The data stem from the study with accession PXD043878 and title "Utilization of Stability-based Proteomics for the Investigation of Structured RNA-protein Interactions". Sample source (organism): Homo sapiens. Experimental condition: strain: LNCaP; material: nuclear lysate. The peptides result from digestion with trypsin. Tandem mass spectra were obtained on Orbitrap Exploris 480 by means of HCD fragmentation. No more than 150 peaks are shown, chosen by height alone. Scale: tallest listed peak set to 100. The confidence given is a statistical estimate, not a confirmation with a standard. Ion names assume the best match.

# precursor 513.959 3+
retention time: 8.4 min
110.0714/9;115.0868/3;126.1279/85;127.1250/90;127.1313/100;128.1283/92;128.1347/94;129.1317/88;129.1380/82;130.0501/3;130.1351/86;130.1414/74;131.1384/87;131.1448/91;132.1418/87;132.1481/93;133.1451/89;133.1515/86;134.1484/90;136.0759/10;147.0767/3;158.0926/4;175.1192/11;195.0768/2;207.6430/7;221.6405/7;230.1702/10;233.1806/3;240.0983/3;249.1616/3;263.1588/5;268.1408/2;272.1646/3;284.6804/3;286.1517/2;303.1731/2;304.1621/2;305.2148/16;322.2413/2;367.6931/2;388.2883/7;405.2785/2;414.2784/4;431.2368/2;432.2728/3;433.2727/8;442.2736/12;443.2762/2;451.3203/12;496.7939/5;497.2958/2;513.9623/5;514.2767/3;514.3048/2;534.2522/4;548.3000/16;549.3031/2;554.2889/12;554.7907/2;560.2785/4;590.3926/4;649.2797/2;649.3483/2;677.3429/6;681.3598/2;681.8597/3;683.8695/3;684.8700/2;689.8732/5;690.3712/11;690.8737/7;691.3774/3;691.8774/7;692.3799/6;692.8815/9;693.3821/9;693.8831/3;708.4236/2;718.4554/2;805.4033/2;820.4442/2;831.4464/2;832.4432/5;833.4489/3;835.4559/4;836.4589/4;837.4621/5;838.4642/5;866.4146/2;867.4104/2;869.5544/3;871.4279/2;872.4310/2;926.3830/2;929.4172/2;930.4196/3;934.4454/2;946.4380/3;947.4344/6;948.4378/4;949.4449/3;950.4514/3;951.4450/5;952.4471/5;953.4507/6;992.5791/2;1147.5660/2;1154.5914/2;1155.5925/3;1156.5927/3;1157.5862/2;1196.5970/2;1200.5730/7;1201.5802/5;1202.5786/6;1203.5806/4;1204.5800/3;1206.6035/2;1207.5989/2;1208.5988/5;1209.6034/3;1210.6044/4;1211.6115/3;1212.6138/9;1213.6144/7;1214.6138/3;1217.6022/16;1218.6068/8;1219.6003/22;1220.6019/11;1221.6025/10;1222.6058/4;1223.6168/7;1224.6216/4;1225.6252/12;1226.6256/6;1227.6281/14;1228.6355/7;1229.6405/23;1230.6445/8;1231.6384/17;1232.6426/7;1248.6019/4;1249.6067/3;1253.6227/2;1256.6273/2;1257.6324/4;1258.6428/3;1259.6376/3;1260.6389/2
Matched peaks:
y1: 451.3203
y4++: 432.2728
y5: 992.5791
y5++: 496.7939
b1: 433.2727
b2: 548.3000
b3: 677.3429
b4: 805.4033
y2-NH3: 590.3926
y3-NH3: 718.4554
a1: 405.2785
a3: 649.3483
precursor+++: 513.9623
tag ion: 305.2148
tag reporter: 126.1279
tag reporter: 127.1250
tag reporter: 127.1313
tag reporter: 128.1283
tag reporter: 128.1347
tag reporter: 129.1317
tag reporter: 129.1380
tag reporter: 130.1351
tag reporter: 130.1414
tag reporter: 131.1384
tag reporter: 131.1448
tag reporter: 132.1418
tag reporter: 132.1481
tag reporter: 133.1451
tag reporter: 133.1515
tag reporter: 134.1484
y5++ isotope: 497.2958
b2 isotope: 549.3031
Proposed peptide: [+304.2071]-QDEQQRK[+304.2071]
Assignment confidence: 90%
Other possibilities: none in contention
Modified residues: a TMTpro tag on the N-terminus and a TMTpro tag on K7
Calculated monoisotopic mass: 1538.8662 Da
Explained intensity: 72%
Cleavages seen: 5 of 6
From protein: Ribosome-binding protein 1 (RRBP1, Q9P2E9)
Location: 847-853
Species: Homo sapiens
Precursor neutral mass: 1538.855 Da